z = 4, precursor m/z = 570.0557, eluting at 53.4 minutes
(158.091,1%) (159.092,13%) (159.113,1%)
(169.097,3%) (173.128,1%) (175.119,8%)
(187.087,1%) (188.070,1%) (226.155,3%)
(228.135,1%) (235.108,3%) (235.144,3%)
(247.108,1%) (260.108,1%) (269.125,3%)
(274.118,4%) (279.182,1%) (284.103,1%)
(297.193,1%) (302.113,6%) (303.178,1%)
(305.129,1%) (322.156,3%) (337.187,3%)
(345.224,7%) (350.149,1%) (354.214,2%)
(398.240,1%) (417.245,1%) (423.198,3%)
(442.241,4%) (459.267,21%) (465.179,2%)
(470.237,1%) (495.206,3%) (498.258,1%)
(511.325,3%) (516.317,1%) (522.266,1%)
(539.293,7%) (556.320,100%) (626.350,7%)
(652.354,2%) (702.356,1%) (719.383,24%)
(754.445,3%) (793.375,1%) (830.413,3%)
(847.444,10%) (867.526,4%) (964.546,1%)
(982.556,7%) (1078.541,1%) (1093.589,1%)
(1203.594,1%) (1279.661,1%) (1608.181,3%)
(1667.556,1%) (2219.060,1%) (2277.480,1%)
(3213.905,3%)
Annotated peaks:
- y1+, 175.119
- y3+, 345.224
- y4+, 459.267
- y5+, 556.320
- y6+, 719.383
- y7+, 847.444
- b2+, 226.155
- b3+, 297.193
- b4+, 398.240
- b5+, 511.325
- b6+, 626.350
- b7+, 754.445
- b8+, 867.526
- b9+, 982.556
- y1-NH3+, 158.091
- y4-NH3+, 442.241
- y5-NH3+, 539.293
- y6-NH3+, 702.356
- y7-NH3+, 830.413
- b3-H2O+, 279.182
- b9-H2O+, 964.546
- internal-PA, 169.097
- internal-VQ, 228.135
- internal-PNG, 269.125
- internal-DW-CO, 274.118
- internal-DW, 302.113
- internal-WY-CO, 322.156
- internal-WY, 350.149
- internal-DWY, 465.179
- internal-PATID, 498.258
- immonium W, 159.092
Candidate peptides:
#1 KPATIDKIDWYVQYPNGIR: 99%
Chemical formula: C106H161N27O29
Calculated monoisotopic mass: 2276.1954 Da
Mass error: -0.7 ppm
Explained intensity: 84%
Bond coverage: 14 of 18
Measured neutral mass: 2276.194 Da
Order taken from the database: K1-P2, W10-V12, G17-I18

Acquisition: The biological source of the sample is Schistosoma mansoni. Experimental condition: material: esophageal fragment; time: adult, 45 days after mouse infection. Protease used: trypsin.